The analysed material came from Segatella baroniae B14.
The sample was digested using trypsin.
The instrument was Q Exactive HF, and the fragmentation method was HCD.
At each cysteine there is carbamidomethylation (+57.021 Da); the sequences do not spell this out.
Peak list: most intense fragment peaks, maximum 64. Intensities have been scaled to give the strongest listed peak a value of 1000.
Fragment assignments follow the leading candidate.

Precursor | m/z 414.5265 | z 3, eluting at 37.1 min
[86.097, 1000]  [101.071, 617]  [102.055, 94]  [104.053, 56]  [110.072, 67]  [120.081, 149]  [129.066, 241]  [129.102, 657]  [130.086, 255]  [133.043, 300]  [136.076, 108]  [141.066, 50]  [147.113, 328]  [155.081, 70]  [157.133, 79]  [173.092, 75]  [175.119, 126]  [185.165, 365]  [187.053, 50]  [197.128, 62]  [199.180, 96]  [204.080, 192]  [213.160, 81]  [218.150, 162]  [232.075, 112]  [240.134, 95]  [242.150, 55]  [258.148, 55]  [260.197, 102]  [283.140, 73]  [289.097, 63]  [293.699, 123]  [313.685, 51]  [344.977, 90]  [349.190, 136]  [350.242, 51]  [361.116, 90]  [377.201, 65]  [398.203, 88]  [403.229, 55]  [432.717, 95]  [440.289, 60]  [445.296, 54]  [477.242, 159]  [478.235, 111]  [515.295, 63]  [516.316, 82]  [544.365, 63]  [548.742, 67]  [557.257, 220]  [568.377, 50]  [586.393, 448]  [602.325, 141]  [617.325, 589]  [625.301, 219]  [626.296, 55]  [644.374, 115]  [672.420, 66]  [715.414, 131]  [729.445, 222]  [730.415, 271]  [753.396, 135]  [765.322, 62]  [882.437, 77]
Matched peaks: 147.113 is y1, 218.150 is y2, 349.190 is y3, 478.235 is y4, 625.301 is y5, 753.396 is y6, 377.201 is y6++, 882.437 is y7, 477.242 is y8++, 557.257 is y9++, 129.066 is b2, 289.097 is b3, 129.102 is y1-H2O, 130.086 is y1-NH3, 432.717 is y7-H2O++, 548.742 is y9-NH3++, 101.071 is a2, 361.116 is CAE internal, 102.055 is imm(E), 104.053 is imm(M), 120.081 is imm(F), 133.043 is imm(C(cam))
Best match: GACAEKFEMAK
Probability: 99%
Theoretical neutral mass: 1240.5580 Da | Precursor error: -0.3 ppm | Bonds covered: 9 of 10 | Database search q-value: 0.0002 | Protein: Rubredoxin/rubrerythrin (PBR_1296, D8DTP5) | Species: Segatella baroniae | Order taken from the database: G1-A2